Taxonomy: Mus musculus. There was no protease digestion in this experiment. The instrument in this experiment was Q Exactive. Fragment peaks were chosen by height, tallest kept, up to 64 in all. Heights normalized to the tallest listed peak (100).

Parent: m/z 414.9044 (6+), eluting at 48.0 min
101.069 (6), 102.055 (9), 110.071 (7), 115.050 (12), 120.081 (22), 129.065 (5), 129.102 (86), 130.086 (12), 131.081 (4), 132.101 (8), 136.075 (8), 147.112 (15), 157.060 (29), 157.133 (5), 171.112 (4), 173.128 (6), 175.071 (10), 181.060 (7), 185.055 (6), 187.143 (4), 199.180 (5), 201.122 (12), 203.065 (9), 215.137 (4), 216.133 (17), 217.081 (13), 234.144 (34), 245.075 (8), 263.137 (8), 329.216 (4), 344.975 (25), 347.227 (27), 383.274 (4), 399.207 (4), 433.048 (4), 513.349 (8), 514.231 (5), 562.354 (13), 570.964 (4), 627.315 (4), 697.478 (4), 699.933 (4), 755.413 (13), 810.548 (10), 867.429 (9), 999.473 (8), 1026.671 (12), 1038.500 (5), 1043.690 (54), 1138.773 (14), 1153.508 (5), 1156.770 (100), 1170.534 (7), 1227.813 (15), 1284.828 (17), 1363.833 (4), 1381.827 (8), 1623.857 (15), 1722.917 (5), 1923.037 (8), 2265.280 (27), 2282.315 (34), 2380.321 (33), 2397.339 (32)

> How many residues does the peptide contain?
The peptide has 22 residues.

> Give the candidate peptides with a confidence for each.
SDNQRLKDENGALIRVISKLSK, 99%

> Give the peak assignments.
m/z 147.11: y1
m/z 234.14: y2
m/z 347.23: y3
m/z 562.35: y5
m/z 1043.69: y9
m/z 1156.77: y10
m/z 1227.81: y11
m/z 1284.83: y12
m/z 699.93: y13++
m/z 2282.32: y20
m/z 2397.34: y21
m/z 203.07: b2
m/z 570.96: b15+++
m/z 1923.04: b17
m/z 129.10: y1-H2O
m/z 130.09: y1-NH3
m/z 216.13: y2-H2O
m/z 329.22: y3-H2O
m/z 1026.67: y9-NH3
m/z 2265.28: y20-NH3
m/z 2380.32: y21-NH3
m/z 185.06: b2-H2O
m/z 175.07: a2
m/z 129.07: internal GA
m/z 173.13: internal IS-CO
m/z 201.12: internal IS
m/z 217.08: internal DE-CO
m/z 245.08: internal DE
m/z 383.27: internal LIR
m/z 399.21: internal NQR
m/z 514.23: internal DNQR
m/z 102.06: imm. E

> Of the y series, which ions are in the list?
y1, y2, y3, y5, y9, y10, y11, y12, y13, y20 and y21.

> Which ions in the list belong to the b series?
b2, b15 and b17.